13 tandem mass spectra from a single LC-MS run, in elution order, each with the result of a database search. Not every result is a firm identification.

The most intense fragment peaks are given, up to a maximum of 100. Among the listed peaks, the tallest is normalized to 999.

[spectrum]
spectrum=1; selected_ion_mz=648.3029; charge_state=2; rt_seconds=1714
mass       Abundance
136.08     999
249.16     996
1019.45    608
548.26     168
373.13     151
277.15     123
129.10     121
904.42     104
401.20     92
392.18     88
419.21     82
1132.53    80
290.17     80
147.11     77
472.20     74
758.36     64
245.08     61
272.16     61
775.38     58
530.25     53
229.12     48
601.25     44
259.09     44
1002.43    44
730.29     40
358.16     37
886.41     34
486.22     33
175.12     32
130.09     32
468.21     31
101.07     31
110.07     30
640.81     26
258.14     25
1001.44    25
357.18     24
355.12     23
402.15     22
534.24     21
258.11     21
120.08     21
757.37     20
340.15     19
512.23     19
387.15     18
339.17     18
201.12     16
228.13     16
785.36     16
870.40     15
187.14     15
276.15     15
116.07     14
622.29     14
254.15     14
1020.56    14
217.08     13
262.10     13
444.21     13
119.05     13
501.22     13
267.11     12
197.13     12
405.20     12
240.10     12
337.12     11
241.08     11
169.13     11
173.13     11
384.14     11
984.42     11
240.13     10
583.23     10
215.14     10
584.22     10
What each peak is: 147.11 = y(1); 290.17 = y(2); 419.21 = y(3); 548.26 = y(4); 775.38 = y(6); 904.42 = y(7); 1019.45 = y(8); 1132.53 = y(9); 277.15 = b(2); 392.18 = b(3); 129.10 = y(1)-H2O; 130.09 = y(1)-NH3; 272.16 = y(2)-H2O; 401.20 = y(3)-H2O; 530.25 = y(4)-H2O; 757.37 = y(6)-H2O; 758.36 = y(6)-NH3; 886.41 = y(7)-H2O; 1001.44 = y(8)-H2O; 1002.43 = y(8)-NH3; 501.22 = y(8)-H2O 2+; 249.16 = a(2); 201.12 = internal-ID-CO; 217.08 = internal-DE-CO; 228.13 = internal-QV; 229.12 = internal-ID; 240.10 = internal-EQ-H2O; 241.08 = internal-EE-H2O; 245.08 = internal-DE; 258.11 = internal-EQ; 259.09 = internal-EE; 339.17 = internal-EQV-H2O; 340.15 = internal-IDE-H2O; 355.12 = internal-DEQ-H2O; 357.18 = internal-EQV; 358.16 = internal-IDE; 373.13 = internal-DEQ; 384.14 = internal-EEE[Methyl]-H2O; 402.15 = internal-EEE[Methyl]; 472.20 = internal-DEQV; 486.22 = internal-IDEQ; 101.07 = imm(Q); 136.08 = imm(Y)
Peptide call: YIDEQVEEE[Methyl]K - fair, 80% or YIDEQVEE[Methyl]EK - speculative, 10%

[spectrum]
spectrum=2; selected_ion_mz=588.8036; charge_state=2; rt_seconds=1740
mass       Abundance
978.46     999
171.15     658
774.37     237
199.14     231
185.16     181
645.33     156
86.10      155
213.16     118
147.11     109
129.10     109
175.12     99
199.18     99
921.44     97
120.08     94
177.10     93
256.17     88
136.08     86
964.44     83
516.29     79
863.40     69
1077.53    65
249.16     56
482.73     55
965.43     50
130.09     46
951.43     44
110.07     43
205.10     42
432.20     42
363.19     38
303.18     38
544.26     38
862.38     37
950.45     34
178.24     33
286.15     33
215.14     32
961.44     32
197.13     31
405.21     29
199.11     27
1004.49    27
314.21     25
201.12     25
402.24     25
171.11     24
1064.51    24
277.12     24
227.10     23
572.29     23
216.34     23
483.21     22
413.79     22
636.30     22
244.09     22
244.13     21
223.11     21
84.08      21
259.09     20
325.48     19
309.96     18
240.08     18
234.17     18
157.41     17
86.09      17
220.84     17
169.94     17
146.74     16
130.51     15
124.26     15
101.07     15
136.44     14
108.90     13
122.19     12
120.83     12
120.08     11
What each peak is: 175.12 = y(1); 303.18 = y(2); 402.24 = y(3); 516.29 = y(4); 645.33 = y(5); 774.37 = y(6); 921.44 = y(7); 978.46 = y(8); 1077.53 = y(9); 199.14 = b(2); 256.17 = b(3); 286.15 = y(2)-NH3; 961.44 = y(8)-NH3; 171.15 = a(2); 177.10 = internal-GF-CO; 205.10 = internal-GF; 244.09 = internal-EN; 259.09 = internal-EE; 277.12 = internal-FE; 101.07 = imm(Q); 120.08 = imm(F)
Peptide call: VVGFEENVQR - firm, 99%
Explained intensity: 59%; Termini: one end was not made by the enzyme

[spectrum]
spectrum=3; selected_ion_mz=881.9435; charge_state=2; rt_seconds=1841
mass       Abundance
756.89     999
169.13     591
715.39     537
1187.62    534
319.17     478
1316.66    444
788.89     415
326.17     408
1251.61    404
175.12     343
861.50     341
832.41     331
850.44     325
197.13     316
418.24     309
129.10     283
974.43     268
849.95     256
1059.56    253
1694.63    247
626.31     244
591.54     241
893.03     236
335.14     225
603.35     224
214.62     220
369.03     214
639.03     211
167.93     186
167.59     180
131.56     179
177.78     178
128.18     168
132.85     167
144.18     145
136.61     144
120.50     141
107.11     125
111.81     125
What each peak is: 175.12 = y(1); 319.17 = y(3); 418.24 = y(4); 861.50 = y(7); 1251.61 = y(11); 626.31 = y(11) 2+; 788.89 = y(14) 2+; 832.41 = y(15) 2+; 715.39 = y(6)-H2O; 1059.56 = y(9)-CH4SO; 1187.62 = y(11)-CH4SO; 1316.66 = y(12)-CH4SO; 756.89 = y(14)-CH4SO 2+; 326.17 = internal-PVE
Peptide call: VSPVEGAM[Oxidation]DKW[Oxidation]LVSGR - tentative, 40% or something else - tentative, 60%

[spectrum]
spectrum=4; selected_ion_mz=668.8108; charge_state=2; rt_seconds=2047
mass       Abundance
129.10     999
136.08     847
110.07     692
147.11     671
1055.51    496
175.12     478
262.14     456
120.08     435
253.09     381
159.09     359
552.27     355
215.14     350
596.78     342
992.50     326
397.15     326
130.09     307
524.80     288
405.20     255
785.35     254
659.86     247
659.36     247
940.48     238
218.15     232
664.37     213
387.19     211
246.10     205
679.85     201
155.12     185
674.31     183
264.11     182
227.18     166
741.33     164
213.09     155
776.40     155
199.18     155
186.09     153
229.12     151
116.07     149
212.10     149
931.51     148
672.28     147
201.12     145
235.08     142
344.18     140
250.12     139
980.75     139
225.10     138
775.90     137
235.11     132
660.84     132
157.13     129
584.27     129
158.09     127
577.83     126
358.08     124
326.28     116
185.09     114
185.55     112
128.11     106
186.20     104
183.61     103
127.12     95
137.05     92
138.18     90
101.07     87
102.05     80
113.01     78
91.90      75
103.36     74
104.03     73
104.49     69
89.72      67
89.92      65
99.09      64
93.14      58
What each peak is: 147.11 = y(1); 262.14 = y(2); 405.20 = y(3); 552.27 = y(4); 940.48 = y(7); 1055.51 = y(8); 596.78 = y(9) 2+; 397.15 = b(4); 672.28 = b(6); 785.35 = b(7); 129.10 = y(1)-H2O; 130.09 = y(1)-NH3; 387.19 = y(3)-H2O; 264.11 = b(3)-H2O; 101.07 = imm(Q); 110.07 = imm(H); 120.08 = imm(F)
Peptide call: GSHDFQLFE[Methyl]DK - good, 90%
Explained intensity: 40%; Protein's organism: Prevotella intermedia

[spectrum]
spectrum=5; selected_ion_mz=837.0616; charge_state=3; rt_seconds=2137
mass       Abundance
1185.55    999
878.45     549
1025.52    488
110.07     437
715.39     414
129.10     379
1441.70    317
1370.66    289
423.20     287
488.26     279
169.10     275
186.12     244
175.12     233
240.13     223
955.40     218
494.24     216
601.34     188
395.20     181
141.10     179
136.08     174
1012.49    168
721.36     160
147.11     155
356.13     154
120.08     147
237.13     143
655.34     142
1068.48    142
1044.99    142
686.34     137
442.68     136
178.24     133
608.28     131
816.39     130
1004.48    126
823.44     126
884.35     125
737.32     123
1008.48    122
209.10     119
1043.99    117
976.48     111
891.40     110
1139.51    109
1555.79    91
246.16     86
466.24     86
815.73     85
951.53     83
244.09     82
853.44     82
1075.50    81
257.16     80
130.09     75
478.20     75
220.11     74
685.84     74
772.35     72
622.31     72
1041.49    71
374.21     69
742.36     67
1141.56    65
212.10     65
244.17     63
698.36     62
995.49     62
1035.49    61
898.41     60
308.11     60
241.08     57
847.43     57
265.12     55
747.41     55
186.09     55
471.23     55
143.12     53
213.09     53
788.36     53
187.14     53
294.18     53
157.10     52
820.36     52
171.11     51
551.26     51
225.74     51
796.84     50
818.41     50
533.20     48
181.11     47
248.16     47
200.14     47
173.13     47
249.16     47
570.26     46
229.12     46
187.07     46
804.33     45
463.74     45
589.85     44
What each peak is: 175.12 = y(1); 246.16 = y(2); 374.21 = y(3); 488.26 = y(4); 601.34 = y(5); 715.39 = y(6); 878.45 = y(7); 1025.52 = y(8); 1185.55 = y(9); 1370.66 = y(10); 685.84 = y(10) 2+; 1441.70 = y(11); 721.36 = y(11) 2+; 1008.48 = y(16) 2+; 1043.99 = y(17) 2+; 187.07 = b(2); 423.20 = b(4); 212.10 = b(4) 2+; 494.24 = b(5); 608.28 = b(6); 737.32 = b(7); 884.35 = b(8); 442.68 = b(8) 2+; 955.40 = b(9); 478.20 = b(9) 2+; 1068.48 = b(10); 1139.51 = b(11); 570.26 = b(11) 2+; 471.23 = y(4)-NH3; 698.36 = y(6)-NH3; 976.48 = y(16)-CH4SO 2+; 1035.49 = y(17)-NH3 2+; 820.36 = b(8)-CH4SO; 1004.48 = b(10)-CH4SO; 395.20 = a(4); 466.24 = a(5); 815.73 = precursor-CH4SO 3+; 181.11 = internal-HA-CO; 186.09 = internal-AN; 209.10 = internal-HA; 237.13 = internal-VH; 244.09 = internal-NE; 257.16 = internal-AK[Carbamidomethyl]; 308.11 = internal-C[Carbamidomethyl]F; 110.07 = imm(H); 120.08 = imm(F); 136.08 = imm(Y)
Peptide call: ADVHANEM[Oxidation]ALAK[Carbamidomethyl]C[Carbamidomethyl]FYNINQAR - good, 90%
Explained intensity: 63%; Protein's organism: Prevotella intermedia

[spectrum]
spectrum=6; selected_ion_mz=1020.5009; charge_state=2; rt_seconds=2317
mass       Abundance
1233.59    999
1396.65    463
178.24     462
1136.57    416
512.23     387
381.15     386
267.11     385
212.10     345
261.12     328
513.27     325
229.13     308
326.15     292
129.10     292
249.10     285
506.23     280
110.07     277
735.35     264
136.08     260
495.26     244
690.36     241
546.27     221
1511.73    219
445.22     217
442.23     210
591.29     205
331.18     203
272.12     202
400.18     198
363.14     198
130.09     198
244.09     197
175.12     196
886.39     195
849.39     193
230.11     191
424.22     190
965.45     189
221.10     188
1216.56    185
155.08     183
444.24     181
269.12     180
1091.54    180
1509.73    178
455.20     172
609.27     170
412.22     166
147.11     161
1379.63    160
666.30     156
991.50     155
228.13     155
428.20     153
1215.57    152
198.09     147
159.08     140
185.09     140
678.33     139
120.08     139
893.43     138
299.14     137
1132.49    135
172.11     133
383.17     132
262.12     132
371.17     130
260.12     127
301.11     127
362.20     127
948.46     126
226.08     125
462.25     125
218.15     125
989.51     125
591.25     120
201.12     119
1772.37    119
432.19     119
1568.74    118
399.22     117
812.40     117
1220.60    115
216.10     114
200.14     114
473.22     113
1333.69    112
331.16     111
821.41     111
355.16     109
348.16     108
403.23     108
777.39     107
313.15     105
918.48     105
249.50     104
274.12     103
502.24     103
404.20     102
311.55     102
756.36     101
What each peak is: 147.11 = y(1); 362.20 = y(3); 678.33 = y(5); 735.35 = y(6); 849.39 = y(7); 948.46 = y(8); 1233.59 = y(11); 1396.65 = y(12); 1509.73 = y(13); 260.12 = b(3); 331.16 = b(4); 129.10 = y(1)-H2O; 130.09 = y(1)-NH3; 546.27 = y(4)-H2O; 1215.57 = y(11)-H2O; 1216.56 = y(11)-NH3; 1379.63 = y(12)-NH3; 185.09 = b(2)-H2O; 313.15 = b(4)-H2O; 400.18 = b(5)-H2O; 513.27 = b(6)-H2O; 198.09 = internal-GAS-H2O; 212.10 = internal-TGA-H2O; 216.10 = internal-GAS; 230.11 = internal-TGA; 136.08 = imm(Y)
Peptide call: TTGASIIYPTSVNGNW[Oxidation]NTK - fair, 75% or something else - speculative, 25%

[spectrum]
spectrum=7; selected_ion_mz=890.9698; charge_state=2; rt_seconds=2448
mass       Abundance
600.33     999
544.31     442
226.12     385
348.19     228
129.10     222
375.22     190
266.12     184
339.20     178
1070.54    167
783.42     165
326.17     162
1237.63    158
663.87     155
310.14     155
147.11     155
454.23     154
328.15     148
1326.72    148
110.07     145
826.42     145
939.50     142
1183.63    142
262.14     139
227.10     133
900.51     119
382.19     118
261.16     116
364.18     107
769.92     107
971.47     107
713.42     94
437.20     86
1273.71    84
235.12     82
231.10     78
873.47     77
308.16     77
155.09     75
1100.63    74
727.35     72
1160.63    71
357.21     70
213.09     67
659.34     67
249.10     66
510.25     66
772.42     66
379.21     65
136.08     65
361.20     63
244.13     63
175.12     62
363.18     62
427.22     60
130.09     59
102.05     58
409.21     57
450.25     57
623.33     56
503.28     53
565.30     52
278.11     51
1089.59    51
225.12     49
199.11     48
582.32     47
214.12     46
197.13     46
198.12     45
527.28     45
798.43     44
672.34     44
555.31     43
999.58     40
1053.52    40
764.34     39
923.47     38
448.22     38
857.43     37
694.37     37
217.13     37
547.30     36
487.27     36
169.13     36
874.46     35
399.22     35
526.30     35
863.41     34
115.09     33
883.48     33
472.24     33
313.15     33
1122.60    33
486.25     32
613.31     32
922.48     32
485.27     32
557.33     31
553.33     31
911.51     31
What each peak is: 147.11 = y(1); 261.16 = y(2); 348.19 = y(3); 544.31 = y(5); 659.34 = y(6); 772.42 = y(7); 900.51 = y(8); 999.58 = y(9); 1100.63 = y(10); 1326.72 = y(12); 663.87 = y(12) 2+; 326.17 = b(3); 1122.60 = b(10); 1237.63 = b(11); 129.10 = y(1)-H2O; 130.09 = y(1)-NH3; 244.13 = y(2)-NH3; 526.30 = y(5)-H2O; 527.28 = y(5)-NH3; 225.12 = b(2)-H2O; 308.16 = b(3)-H2O; 437.20 = b(4)-H2O; 764.34 = b(7)-H2O; 863.41 = b(8)-H2O; 102.05 = a(1); 310.14 = internal-T[Dehydrated]EP; 328.15 = internal-PET; 357.21 = internal-KLD; 427.22 = internal-PETV; 555.31 = internal-PETVK
Peptide call: ELT[Dehydrated]EPETVKLDPVSNK - tentative, 55% or E[Dehydrated]LTEPETVKLDPVSNK - speculative, 30% or something else - speculative, 15%

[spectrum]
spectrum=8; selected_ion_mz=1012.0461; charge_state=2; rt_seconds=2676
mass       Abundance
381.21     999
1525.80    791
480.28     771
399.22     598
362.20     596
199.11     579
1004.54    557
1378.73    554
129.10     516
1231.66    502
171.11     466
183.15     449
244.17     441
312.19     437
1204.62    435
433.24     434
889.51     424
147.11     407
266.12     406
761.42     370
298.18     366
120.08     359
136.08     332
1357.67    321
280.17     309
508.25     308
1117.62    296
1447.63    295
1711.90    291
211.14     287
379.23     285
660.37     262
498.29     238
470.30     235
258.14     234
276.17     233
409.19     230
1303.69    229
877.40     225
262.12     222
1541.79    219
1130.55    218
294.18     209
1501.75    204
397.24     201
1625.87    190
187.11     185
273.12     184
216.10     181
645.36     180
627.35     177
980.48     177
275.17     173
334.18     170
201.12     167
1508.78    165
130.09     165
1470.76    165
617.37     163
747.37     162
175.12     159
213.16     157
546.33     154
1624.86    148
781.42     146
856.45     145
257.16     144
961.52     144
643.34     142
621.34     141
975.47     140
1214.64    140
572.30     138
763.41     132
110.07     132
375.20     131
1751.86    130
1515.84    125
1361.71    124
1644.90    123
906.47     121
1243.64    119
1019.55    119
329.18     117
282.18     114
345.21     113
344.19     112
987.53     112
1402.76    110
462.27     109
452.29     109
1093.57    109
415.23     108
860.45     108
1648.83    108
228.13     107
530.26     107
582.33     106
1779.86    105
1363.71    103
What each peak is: 147.11 = y(1); 275.17 = y(2); 362.20 = y(3); 433.24 = y(4); 546.33 = y(5); 660.37 = y(6); 761.42 = y(7); 889.51 = y(8); 1004.54 = y(9); 1117.62 = y(10); 1231.66 = y(11); 1378.73 = y(12); 1525.80 = y(13); 763.41 = y(13) 2+; 1624.86 = y(14); 1711.90 = y(15); 856.45 = y(15) 2+; 961.52 = y(17) 2+; 199.11 = b(2); 312.19 = b(3); 399.22 = b(4); 498.29 = b(5); 645.36 = b(6); 906.47 = b(8); 1019.55 = b(9); 129.10 = y(1)-H2O; 130.09 = y(1)-NH3; 257.16 = y(2)-H2O; 258.14 = y(2)-NH3; 344.19 = y(3)-H2O; 415.23 = y(4)-H2O; 643.34 = y(6)-NH3; 1214.64 = y(11)-NH3; 1361.71 = y(12)-NH3; 1508.78 = y(13)-NH3; 294.18 = b(3)-H2O; 381.21 = b(4)-H2O; 480.28 = b(5)-H2O; 627.35 = b(6)-H2O; 171.11 = a(2); 470.30 = a(5); 617.37 = a(6); 183.15 = internal-PI-CO; 187.11 = internal-SV; 201.12 = internal-IS; 211.14 = internal-PI; 216.10 = internal-TN; 228.13 = internal-NI; 262.12 = internal-FN; 280.17 = internal-PIS-H2O; 298.18 = internal-PIS; 329.18 = internal-TNI; 334.18 = internal-SVF; 375.20 = internal-FNI; 397.24 = internal-PISV; 409.19 = internal-FFN; 508.25 = internal-VFFN; 120.08 = imm(F); 1625.87 = y(14) M+1
Peptide call: TPISVFFNIDKTNIASQK - firm, 99%
Explained intensity: 70%; Termini: one end was not made by the enzyme

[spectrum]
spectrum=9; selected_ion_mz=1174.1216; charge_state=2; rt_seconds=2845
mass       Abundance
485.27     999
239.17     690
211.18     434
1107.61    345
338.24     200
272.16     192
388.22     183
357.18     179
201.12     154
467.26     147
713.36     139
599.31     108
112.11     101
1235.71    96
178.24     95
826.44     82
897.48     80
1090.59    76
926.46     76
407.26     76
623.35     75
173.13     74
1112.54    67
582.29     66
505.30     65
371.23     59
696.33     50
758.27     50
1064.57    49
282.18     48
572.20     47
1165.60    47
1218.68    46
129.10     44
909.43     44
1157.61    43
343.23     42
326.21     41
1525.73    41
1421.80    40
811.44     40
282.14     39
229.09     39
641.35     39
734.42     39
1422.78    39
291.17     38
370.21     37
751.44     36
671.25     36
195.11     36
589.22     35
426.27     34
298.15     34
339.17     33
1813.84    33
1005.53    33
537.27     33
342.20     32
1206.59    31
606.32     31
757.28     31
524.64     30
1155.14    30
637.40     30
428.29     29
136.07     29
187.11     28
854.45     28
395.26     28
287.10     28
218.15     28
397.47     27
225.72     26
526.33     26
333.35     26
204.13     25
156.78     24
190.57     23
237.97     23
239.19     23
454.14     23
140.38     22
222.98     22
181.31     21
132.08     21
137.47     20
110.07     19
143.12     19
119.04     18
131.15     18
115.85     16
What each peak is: 204.13 = y(2); 291.17 = y(3); 388.22 = y(4); 485.27 = y(5); 599.31 = y(6); 713.36 = y(7); 826.44 = y(8); 897.48 = y(9); 1107.61 = y(11); 1235.71 = y(12); 239.17 = b(2); 338.24 = b(3); 641.35 = b(6); 926.46 = b(9); 1112.54 = b(10); 129.10 = y(1)-H2O; 187.11 = y(2)-NH3; 370.21 = y(4)-H2O; 467.26 = y(5)-H2O; 582.29 = y(6)-NH3; 696.33 = y(7)-NH3; 1090.59 = y(11)-NH3; 1218.68 = y(12)-NH3; 407.26 = b(4)-H2O; 909.43 = b(9)-NH3; 211.18 = a(2); 1165.60 = precursor-NH3 2+; 195.11 = internal-PP; 229.09 = internal-NN; 282.14 = internal-PPS; 282.18 = internal-PLA; 287.10 = internal-DGN; 339.17 = internal-PPSG; 395.26 = internal-PLAI; 623.35 = internal-PLAINN
Peptide call: [Delta:H(2)C(2)]-VLVSTDGNNWKPLAINNPPSGK - good, 90%
Explained intensity: 66%

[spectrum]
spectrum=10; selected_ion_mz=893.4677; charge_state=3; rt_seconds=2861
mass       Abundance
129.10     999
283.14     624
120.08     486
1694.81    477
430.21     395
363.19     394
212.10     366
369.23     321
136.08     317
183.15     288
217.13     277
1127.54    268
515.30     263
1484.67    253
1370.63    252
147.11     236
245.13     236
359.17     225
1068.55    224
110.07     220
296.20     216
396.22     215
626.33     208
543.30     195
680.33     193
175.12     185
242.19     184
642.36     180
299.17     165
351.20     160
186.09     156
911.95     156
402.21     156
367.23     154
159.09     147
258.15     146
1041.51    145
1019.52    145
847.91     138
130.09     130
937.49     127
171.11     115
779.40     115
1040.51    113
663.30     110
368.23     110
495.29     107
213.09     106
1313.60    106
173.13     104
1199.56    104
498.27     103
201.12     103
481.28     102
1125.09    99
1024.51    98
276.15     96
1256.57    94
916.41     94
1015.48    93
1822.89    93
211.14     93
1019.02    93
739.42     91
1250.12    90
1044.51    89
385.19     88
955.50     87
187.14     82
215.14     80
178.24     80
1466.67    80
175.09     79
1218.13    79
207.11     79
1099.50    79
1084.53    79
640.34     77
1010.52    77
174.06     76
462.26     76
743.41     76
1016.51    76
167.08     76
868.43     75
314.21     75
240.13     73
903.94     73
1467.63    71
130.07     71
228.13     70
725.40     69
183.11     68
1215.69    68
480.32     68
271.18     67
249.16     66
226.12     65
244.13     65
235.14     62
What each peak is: 147.11 = y(1); 276.15 = y(2); 363.19 = y(3); 462.26 = y(4); 680.33 = y(5); 779.40 = y(6); 1040.51 = y(8); 1127.54 = y(9); 1256.57 = y(10); 1313.60 = y(11); 1370.63 = y(12); 1484.67 = y(13); 1694.81 = y(15); 847.91 = y(15) 2+; 1822.89 = y(16); 911.95 = y(16) 2+; 1019.02 = y(18) 2+; 1068.55 = y(19) 2+; 1125.09 = y(20) 2+; 245.13 = b(2); 359.17 = b(3); 430.21 = b(4); 543.30 = b(5); 642.36 = b(6); 743.41 = b(7); 129.10 = y(1)-H2O; 130.09 = y(1)-NH3; 258.15 = y(2)-H2O; 663.30 = y(5)-NH3; 1466.67 = y(13)-H2O; 1467.63 = y(13)-NH3; 725.40 = b(7)-H2O; 217.13 = a(2); 402.21 = a(4); 515.30 = a(5); 173.13 = internal-VT-CO; 183.11 = internal-VT-H2O; 183.15 = internal-PI-CO; 186.09 = internal-NA; 187.14 = internal-TI-CO; 201.12 = internal-VT; 211.14 = internal-PI; 212.10 = internal-PN; 215.14 = internal-TI; 228.13 = internal-IN; 242.19 = internal-IK; 283.14 = internal-PNA; 296.20 = internal-IVT-H2O; 299.17 = internal-NAI; 314.21 = internal-IVT; 396.22 = internal-PNAI; 495.29 = internal-PNAIV; 120.08 = imm(F); 159.09 = imm(W); 1019.52 = y(18) 2+ M+1; 1041.51 = y(8) M+1
Peptide call: FPNAIVTIKPINGGESFNVW[Dioxidation]VSEK - good, 90%
Explained intensity: 70%

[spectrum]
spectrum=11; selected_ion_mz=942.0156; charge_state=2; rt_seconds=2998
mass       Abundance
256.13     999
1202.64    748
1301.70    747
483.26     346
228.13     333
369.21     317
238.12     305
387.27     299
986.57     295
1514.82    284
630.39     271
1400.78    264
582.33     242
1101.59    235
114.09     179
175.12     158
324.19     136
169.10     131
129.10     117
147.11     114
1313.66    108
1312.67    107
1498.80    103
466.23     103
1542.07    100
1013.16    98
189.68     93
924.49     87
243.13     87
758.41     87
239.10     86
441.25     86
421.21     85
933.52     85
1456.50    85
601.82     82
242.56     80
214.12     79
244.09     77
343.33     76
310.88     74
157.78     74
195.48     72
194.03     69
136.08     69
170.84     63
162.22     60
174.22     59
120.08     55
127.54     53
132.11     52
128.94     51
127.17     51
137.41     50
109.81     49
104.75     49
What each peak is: 175.12 = y(1); 387.27 = y(3); 630.39 = y(5); 986.57 = y(8); 1101.59 = y(9); 1202.64 = y(10); 601.82 = y(10) 2+; 1301.70 = y(11); 1400.78 = y(12); 1514.82 = y(13); 256.13 = b(2); 369.21 = b(3); 483.26 = b(4); 582.33 = b(5); 238.12 = b(2)-H2O; 239.10 = b(2)-NH3; 466.23 = b(4)-NH3; 114.09 = a(1); 228.13 = a(2); 214.12 = internal-NV; 244.09 = internal-DQ; 441.25 = internal-NINV
Peptide call: [Acetyl]-VNINVVTDQIDKDLVR - fair, 70% or something else - speculative, 30%

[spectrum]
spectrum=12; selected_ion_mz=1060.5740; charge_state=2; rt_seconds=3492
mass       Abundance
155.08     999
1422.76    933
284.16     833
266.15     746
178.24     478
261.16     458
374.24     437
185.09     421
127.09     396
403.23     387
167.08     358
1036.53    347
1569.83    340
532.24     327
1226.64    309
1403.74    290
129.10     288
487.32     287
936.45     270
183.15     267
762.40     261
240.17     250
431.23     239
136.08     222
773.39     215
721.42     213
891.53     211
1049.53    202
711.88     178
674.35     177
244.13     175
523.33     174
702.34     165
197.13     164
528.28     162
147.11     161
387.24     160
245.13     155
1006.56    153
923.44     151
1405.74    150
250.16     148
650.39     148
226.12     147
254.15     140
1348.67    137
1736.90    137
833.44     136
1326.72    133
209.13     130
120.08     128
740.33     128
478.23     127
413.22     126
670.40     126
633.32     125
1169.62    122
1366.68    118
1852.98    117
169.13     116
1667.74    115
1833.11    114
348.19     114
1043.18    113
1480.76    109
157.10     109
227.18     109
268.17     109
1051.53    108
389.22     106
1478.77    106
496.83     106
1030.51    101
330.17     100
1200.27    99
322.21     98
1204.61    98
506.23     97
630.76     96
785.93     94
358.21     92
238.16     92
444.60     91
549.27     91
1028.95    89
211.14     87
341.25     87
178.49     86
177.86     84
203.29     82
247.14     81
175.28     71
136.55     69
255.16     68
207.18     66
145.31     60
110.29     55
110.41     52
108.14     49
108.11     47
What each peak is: none
Peptide call: unidentified

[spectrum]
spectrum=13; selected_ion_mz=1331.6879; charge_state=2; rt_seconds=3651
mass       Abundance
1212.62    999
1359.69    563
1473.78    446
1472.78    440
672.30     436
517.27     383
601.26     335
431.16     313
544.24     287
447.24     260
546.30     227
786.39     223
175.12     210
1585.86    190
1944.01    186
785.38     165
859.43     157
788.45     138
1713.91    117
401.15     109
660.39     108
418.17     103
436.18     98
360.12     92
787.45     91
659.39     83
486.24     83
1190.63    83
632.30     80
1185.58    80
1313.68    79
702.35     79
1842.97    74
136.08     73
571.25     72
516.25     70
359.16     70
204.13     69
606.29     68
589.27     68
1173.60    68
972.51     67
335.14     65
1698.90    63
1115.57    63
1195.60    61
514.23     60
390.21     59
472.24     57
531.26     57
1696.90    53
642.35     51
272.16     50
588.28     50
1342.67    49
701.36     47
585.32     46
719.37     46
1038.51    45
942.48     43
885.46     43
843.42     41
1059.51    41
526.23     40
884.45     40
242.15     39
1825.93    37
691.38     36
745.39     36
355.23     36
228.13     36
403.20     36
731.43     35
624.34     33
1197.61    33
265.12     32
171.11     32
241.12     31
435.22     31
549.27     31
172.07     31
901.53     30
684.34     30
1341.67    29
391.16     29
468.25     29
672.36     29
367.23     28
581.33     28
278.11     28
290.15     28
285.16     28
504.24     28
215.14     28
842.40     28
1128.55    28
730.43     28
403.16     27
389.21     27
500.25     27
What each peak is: 175.12 = y(1); 290.15 = y(2); 389.21 = y(3); 517.27 = y(4); 632.30 = y(5); 745.39 = y(6); 859.43 = y(7); 972.51 = y(8); 1115.57 = y(9); 1212.62 = y(10); 1359.69 = y(11); 1472.78 = y(12); 1585.86 = y(13); 1713.91 = y(14); 1842.97 = y(15); 1944.01 = y(16); 172.07 = b(2); 335.14 = b(3); 436.18 = b(4); 549.27 = b(5); 606.29 = b(6); 719.37 = b(7); 500.25 = y(4)-NH3; 842.40 = y(7)-NH3; 1195.60 = y(10)-NH3; 1341.67 = y(11)-H2O; 1342.67 = y(11)-NH3; 1696.90 = y(14)-NH3; 1825.93 = y(15)-NH3; 418.17 = b(4)-H2O; 531.26 = b(5)-H2O; 588.28 = b(6)-H2O; 589.27 = b(6)-NH3; 701.36 = b(7)-H2O; 702.35 = b(7)-NH3; 1059.51 = b(10)-H2O; 691.38 = a(7); 171.11 = internal-LG; 215.14 = internal-TL; 228.13 = internal-IN; 241.12 = internal-PE[Methyl]; 242.15 = internal-QI; 265.12 = internal-YT; 272.16 = internal-TLG; 278.11 = internal-NY; 355.23 = internal-QII; 359.16 = internal-TEQ; 435.22 = internal-YTLG; 468.25 = internal-PE[Methyl]IN; 472.24 = internal-ITEQ; 581.33 = internal-PE[Methyl]INI; 136.08 = imm(Y); 1473.78 = y(12) M+1
Peptide call: GNYTLGITEQIIFPE[Methyl]INIDQVDR - good, 90%
Explained intensity: 57%; Protein's organism: Prevotella intermedia

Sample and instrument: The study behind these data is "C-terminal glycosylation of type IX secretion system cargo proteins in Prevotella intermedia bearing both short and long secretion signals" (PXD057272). Sample source (organism): Prevotella intermedia ATCC 25611 = DSM 20706. Sample details: strain: ATCC 25611; medium: brain-heart infusion and tryptic soy broth with hemin, vitamin K and cysteine; time: 24 h growth. For digestion, trypsin was used. The instrument in this experiment was Orbitrap Fusion Lumos.